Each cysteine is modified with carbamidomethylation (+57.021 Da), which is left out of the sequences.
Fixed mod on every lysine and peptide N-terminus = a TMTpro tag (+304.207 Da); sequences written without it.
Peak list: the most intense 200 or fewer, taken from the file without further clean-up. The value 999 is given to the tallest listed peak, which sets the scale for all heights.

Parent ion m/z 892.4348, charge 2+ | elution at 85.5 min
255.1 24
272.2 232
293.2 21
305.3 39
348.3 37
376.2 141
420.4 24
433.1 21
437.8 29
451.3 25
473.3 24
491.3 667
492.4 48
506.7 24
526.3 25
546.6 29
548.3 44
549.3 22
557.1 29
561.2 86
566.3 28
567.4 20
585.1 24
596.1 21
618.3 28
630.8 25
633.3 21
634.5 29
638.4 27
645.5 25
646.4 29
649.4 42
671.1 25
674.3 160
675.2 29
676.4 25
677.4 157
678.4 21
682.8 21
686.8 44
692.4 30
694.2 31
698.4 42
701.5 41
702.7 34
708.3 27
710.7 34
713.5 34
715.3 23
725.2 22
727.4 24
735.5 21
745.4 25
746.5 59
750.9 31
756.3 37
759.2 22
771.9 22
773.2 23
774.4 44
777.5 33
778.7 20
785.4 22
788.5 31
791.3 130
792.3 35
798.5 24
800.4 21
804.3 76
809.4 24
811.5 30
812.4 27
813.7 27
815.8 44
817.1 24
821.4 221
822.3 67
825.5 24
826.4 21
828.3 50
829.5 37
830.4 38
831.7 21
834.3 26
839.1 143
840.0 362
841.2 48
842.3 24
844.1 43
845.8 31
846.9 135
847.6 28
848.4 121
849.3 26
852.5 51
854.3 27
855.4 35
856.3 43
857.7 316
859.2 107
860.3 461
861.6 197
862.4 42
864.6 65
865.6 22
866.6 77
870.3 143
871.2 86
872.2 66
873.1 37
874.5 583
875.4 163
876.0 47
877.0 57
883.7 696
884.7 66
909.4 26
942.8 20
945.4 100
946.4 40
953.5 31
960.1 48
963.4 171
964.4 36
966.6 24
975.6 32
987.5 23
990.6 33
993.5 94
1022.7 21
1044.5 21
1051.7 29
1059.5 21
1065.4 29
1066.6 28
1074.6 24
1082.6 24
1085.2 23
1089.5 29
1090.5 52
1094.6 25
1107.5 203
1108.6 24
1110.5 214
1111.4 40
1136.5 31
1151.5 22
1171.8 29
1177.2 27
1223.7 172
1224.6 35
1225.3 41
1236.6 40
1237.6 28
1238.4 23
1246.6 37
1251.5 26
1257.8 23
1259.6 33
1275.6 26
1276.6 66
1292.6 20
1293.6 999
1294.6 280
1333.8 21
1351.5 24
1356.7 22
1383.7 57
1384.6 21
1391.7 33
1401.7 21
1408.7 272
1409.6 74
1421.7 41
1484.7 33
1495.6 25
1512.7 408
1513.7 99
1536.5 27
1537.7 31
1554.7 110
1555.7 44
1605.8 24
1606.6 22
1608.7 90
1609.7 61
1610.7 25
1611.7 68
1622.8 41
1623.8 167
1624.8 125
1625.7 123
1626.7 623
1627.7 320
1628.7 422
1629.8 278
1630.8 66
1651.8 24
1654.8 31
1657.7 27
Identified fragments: 272.2 y_2 +PR | 561.2 y_4 +CE | 674.3 y_5 +L | 821.4 y_6 +F | 993.5 y_8 +TA | 1107.5 y_9 +N | 1236.6 y_10 +E | 1293.6 y_11 +G | 1408.7 y_12 +D | 376.2 b_1 +A | 491.3 b_2 +D | 548.3 b_3 +G | 677.4 b_4 +E | 791.3 b_5 +N | 963.4 b_7 +TA | 1110.5 b_8 +F | 1223.7 b_9 +L | 1383.7 b_10 +C | 1512.7 b_11 +E | 255.1 y_2-NH3 | 1089.5 y_9-H2O | 1090.5 y_9-NH3 | 1275.6 y_11-H2O | 1276.6 y_11-NH3 | 473.3 b_2-H2O | 774.4 b_5-NH3 | 874.5 b_6-H2O | 945.4 b_7-H2O | 1495.6 b_11-NH3 | 348.3 a_1 | 649.4 a_4 | 883.7 prec-H2O++ | 492.4 b_2 iso1 | 675.2 y_5 iso1 | 678.4 b_4 iso1 | 792.3 b_5 iso1 | 822.3 y_6 iso1 | 964.4 b_7 iso1 | 1108.6 y_9 iso1 | 1111.4 b_8 iso1 | 1224.6 b_9 iso1 | 1237.6 y_10 iso1 | 1294.6 y_11 iso1 | 1384.6 b_10 iso1 | 1409.6 y_12 iso1 | 1513.7 b_11 iso1
Candidate: ADGENTAFLCEPR [secure, 99%]
PTMs: only the fixed ones
Formula: C69[13C]7H119N19[15N]2O26S
Bonds covered: 10 of 12
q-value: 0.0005
Taxon: Homo sapiens
Residues the ladder does not order: T6-A7, P12-R13

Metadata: The sample was obtained from Homo sapiens. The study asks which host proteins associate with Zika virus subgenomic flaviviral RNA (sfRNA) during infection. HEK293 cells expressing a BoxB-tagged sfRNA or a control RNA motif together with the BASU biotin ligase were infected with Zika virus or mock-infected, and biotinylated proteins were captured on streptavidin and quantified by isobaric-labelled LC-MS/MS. Recorded for this sample: strain: HEK293; material: streptavidin pulldown of cell lysate; extract: biotinylated proteins (BASU proximity labelling, streptavidin enrichment); mixed conditions: ZIKV sfRNA-BoxB or control RNA motif, Zika virus or mock infection. The proteins underwent trypsin digestion. Fragmentation by CID; spectra measured on Q Exactive HF. The fragment scans are low resolution (about ±0.5 m/z).